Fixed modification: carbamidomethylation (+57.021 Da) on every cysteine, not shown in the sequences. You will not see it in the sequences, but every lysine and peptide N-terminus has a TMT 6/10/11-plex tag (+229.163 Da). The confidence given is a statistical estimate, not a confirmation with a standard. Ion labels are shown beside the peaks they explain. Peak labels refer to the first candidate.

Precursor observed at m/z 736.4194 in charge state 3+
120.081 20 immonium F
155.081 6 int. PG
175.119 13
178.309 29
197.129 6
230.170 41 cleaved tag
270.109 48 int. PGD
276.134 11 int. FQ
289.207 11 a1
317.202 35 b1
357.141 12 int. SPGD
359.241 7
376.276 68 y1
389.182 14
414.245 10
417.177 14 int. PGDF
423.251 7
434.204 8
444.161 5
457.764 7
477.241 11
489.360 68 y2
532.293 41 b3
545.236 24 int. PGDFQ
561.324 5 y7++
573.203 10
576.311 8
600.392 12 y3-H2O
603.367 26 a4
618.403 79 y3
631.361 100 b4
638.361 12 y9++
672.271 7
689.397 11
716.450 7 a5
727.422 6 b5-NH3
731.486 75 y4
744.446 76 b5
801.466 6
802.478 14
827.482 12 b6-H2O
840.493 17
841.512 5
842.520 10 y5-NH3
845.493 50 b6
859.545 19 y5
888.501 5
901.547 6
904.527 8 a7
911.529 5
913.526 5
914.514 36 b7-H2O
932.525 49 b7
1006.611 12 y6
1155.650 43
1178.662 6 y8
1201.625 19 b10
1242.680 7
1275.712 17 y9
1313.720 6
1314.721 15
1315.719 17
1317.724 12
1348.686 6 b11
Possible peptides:
#1 STNVITSPGDFQLELK (prob. 0.99)
Theoretical neutral mass: 2206.2251 Da
Precursor mass error: +5.1 ppm
Matched intensity: 77%
Bonds covered: 14 of 15
Observed mass: 2206.236 Da

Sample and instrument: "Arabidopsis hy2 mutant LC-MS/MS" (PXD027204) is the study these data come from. The biological source of the sample is Arabidopsis thaliana. The sample: strain: Col-4; material: seedlings; genotype: wild type; medium: half-strength Murashige and Skoog, 1% sucrose, agar; fraction: 5. Peptides were produced with trypsin as the protease. Fragmentation by HCD; spectra measured on Orbitrap Fusion Lumos.